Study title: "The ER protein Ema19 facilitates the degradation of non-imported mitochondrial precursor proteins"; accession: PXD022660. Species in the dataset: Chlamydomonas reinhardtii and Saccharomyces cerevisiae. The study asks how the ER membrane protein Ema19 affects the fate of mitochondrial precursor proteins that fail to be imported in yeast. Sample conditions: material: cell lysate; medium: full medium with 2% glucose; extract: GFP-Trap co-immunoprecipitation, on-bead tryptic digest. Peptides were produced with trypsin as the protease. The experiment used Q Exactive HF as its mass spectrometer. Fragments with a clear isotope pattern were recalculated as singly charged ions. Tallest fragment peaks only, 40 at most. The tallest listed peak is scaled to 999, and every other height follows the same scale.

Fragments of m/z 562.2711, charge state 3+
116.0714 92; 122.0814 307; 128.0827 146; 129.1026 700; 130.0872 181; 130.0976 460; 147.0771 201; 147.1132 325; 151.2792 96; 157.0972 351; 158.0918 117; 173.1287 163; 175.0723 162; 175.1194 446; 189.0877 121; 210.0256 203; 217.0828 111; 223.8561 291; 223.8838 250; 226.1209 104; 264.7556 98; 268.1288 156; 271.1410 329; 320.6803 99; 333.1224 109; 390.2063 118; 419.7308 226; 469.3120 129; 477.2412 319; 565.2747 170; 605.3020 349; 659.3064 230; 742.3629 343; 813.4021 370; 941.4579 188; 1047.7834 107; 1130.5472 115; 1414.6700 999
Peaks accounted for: y1 (175.1194), y3 (390.2063), y4 (477.2412), y5 (605.3020), y6 (742.3629), y7 (813.4021), y8 (941.4579), y10++ (565.2747), y12++ (659.3064), y13 (1414.6700), b2 (157.0972), b3 (271.1410), y1-NH3 (158.0918), a2 (129.1026), int. ST (189.0877)
Assignment: VGNPSTSTQAHQSQSR
Match confidence: 99%
Mods: none | Theoretical neutral mass: 1683.7925 Da | Explained intensity: 55% | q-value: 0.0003 | Protein match: Transcription factor-like protein EUC1 (EUC1, Q04461) | Species: Saccharomyces cerevisiae | Precursor neutral mass: 1683.791 Da